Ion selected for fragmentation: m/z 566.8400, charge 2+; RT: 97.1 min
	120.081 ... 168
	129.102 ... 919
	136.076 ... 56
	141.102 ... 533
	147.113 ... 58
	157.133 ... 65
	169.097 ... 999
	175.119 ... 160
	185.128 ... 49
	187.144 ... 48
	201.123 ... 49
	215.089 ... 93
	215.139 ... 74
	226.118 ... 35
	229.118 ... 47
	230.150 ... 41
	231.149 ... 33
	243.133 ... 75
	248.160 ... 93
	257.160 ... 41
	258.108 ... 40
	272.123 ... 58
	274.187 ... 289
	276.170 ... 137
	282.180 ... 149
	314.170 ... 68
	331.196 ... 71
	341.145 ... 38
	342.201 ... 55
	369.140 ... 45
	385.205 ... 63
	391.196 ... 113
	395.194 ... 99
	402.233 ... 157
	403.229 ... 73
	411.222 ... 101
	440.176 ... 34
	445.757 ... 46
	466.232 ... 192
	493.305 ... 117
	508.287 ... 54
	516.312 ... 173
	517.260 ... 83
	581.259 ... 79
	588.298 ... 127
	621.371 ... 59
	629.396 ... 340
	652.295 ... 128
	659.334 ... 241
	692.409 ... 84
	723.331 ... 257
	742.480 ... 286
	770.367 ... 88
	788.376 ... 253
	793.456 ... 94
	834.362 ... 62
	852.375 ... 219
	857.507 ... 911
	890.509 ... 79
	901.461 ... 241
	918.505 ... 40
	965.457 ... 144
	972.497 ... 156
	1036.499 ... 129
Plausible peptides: unidentified

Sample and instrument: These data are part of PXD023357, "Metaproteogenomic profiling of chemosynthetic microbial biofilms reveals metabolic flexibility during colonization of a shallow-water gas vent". The peptides result from digestion with trypsin.